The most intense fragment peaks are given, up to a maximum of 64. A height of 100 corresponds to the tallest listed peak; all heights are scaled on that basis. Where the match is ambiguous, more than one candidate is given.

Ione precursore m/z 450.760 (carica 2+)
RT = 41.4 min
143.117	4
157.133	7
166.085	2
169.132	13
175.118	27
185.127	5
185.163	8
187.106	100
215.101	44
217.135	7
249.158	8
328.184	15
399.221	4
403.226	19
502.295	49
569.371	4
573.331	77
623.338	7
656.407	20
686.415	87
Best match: DVLAVVER [0.95]
Molecular formula: C39H69N11O13; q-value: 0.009; Precursor neutral mass: 899.505 Da; Order not fixed by the main ion series: D1-V2, V6-E7
Peak annotations: internal LA-CO at 157.133 | y1 at 175.118 | internal LA at 185.127 | a2 at 187.106 | b2 at 215.101 | b3 at 328.184 | b4 at 399.221 | y3 at 403.226 | y4 at 502.295 | y5 at 573.331 | y6 at 686.415

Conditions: Proteins were subjected to digestion with trypsin. Mass spectrometer: Q Exactive.